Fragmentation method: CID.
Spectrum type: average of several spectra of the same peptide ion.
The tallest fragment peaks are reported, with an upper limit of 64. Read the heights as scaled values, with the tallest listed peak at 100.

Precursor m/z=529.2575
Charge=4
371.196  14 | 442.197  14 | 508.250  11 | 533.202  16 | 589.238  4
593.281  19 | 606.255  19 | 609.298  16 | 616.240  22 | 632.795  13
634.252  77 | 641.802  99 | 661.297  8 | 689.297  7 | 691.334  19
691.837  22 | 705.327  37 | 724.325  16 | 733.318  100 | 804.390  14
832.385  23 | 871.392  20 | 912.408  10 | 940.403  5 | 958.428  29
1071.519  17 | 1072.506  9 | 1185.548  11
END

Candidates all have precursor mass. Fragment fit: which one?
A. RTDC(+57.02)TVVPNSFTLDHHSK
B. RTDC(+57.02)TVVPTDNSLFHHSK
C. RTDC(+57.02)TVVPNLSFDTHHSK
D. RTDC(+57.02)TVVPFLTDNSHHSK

RTDC(+57.02)TVVPNLSFDTHHSK, choice C.

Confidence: very high
Annotated peaks:
y(3) 371.196
y(4) 508.250
b(4) 533.202
y(10)^2+ 593.281
a(5) 606.255
y(5) 609.298
b(5)-H2O 616.240
y(11)-H2O^2+ 632.795
b(5) 634.252
y(11)^2+ 641.802
y(12)^2+ 691.334
y(12)^2+ M+1 691.837
precursor^3+ 705.327
y(6) 724.325
b(6) 733.318
a(7) 804.390
b(7) 832.385
y(7) 871.392
b(8)-NH3 912.408
y(8)-H2O 940.403
y(8) 958.428
y(9) 1071.519
y(9) M+1 1072.506
y(10) 1185.548